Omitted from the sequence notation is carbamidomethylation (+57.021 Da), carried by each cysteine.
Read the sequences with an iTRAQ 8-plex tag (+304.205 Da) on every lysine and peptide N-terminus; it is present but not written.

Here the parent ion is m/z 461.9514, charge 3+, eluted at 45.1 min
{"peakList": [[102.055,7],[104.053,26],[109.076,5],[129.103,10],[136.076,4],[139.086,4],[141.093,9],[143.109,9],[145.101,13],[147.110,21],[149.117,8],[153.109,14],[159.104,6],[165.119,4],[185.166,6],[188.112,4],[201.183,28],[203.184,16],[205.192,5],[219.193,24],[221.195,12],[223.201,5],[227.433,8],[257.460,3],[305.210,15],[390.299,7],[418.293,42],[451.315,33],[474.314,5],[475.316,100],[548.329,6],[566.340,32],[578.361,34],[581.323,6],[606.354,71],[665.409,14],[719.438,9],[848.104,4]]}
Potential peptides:
1) LGMIVDK, 99%
Modifications: only the fixed ones; Elemental formula: C48[13C]14H110N14[15N]2O16S; Theoretical neutral mass: 1382.8417 Da; Intensity explained: 62%; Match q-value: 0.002
Peak annotations: 104.053: Imm-M; 305.210: intact tag; 390.299: a1; 418.293: b1; 451.315: y1; 475.316: b2; 548.329: y2-H2O; 566.340: y2; 578.361: a3; 606.354: b3; 665.409: y3; 719.438: b4

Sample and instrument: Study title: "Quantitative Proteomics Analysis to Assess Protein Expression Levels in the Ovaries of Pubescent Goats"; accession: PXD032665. The sample material stems from Capra hircus. Conditions of this sample: strain: Anhui white goat; material: ovary; itraq mix: prepubertal and pubertal ovaries. Peptides were produced with trypsin as the protease. The instrument in this experiment was Q Exactive HF.